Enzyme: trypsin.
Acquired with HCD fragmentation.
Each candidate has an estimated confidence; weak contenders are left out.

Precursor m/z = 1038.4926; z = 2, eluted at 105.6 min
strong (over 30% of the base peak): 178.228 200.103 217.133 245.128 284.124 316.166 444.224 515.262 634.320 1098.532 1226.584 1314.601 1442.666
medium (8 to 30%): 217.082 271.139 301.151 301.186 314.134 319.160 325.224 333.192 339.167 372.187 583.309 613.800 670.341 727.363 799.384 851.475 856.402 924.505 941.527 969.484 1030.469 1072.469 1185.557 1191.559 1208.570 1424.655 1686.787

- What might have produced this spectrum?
  SEPVKEEGSELEQPFAQAT [confident]

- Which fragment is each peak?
  217.08 (b2), 271.14 (int AQA), 301.15 (y3-H2O), 314.13 (b3), 316.17 (int PFA), 319.16 (y3), 325.22 (int PVK), 372.19 (y4-H2O), 444.22 (int QPFA), 515.26 (int PFAQA), 583.31 (int PVKEE), 634.32 (y6), 670.34 (b6), 799.38 (b7), 856.40 (b8), 1072.47 (b10), 1185.56 (b11), 1314.60 (b12), 1424.66 (b13-H2O), 1442.67 (b13), 1686.79 (b15)

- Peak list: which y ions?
  y3 and y6.

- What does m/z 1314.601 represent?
  m/z 1314.601 is identified as b12, representing the first 12 residues (SEPVKEEGSELE), charge 1+.